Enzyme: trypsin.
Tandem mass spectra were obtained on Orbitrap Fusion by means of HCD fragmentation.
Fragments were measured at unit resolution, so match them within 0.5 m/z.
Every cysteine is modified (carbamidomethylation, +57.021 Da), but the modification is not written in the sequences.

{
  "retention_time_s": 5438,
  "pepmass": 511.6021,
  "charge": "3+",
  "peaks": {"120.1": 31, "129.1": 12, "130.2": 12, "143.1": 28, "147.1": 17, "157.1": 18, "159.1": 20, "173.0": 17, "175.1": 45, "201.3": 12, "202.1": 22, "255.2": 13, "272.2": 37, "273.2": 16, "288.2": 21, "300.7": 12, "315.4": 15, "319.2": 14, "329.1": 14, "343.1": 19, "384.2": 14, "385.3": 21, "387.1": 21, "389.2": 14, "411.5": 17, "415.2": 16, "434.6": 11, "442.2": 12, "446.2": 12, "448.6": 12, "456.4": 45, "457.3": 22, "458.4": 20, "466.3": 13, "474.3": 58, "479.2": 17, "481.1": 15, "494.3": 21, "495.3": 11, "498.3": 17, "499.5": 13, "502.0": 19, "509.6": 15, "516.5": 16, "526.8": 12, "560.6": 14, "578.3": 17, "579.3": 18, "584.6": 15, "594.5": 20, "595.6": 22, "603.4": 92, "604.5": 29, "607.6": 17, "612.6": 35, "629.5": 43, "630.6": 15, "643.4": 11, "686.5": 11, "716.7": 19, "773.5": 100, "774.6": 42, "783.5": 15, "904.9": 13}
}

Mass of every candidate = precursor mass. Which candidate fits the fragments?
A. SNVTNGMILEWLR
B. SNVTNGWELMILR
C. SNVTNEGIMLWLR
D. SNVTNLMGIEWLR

It is D, SNVTNLMGIEWLR.

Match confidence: secure, 99%
Peak identities: 175.1 -> y1, 288.2 -> y2, 474.3 -> y3, 603.4 -> y4, 773.5 -> y6, 509.6 -> y8(2+), 202.1 -> b2, 629.5 -> b6, 315.4 -> b6(2+), 157.1 -> y1-18, 456.4 -> y3-18, 384.2 -> b4-18, 385.3 -> b4-17, 498.3 -> b5-18, 159.1 -> imm W, 604.5 -> y4 iso1, 630.6 -> b6 iso1, 774.6 -> y6 iso1